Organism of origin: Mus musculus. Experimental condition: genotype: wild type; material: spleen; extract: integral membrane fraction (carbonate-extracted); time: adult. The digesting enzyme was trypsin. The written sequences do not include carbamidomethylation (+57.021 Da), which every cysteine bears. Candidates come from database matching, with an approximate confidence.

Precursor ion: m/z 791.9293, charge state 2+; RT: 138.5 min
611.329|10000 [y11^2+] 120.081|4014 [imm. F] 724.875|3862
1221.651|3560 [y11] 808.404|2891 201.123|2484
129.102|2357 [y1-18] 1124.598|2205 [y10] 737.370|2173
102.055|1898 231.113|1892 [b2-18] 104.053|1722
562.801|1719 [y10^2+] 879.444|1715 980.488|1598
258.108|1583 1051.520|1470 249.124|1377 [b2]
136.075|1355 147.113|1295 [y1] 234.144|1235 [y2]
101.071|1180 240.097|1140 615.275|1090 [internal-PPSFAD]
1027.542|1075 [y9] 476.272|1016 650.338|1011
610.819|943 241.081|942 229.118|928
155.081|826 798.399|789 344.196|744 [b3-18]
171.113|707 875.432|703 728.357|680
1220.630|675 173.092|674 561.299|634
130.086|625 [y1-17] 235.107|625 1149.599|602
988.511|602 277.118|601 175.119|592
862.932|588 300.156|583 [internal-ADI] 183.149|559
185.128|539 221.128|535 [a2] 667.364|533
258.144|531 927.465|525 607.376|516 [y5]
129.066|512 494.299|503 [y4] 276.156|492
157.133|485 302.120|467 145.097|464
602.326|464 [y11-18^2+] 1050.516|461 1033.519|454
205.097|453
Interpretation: FTIPPSFADIFLSK
P(correct): 99%
Mods: none
Calculated monoisotopic mass: 1581.8443 Da
Precursor error: -0.1 ppm
Cleavages seen: 8 of 13
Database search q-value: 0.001
Taxon: Mus musculus
Specificity: one end was not made by the enzyme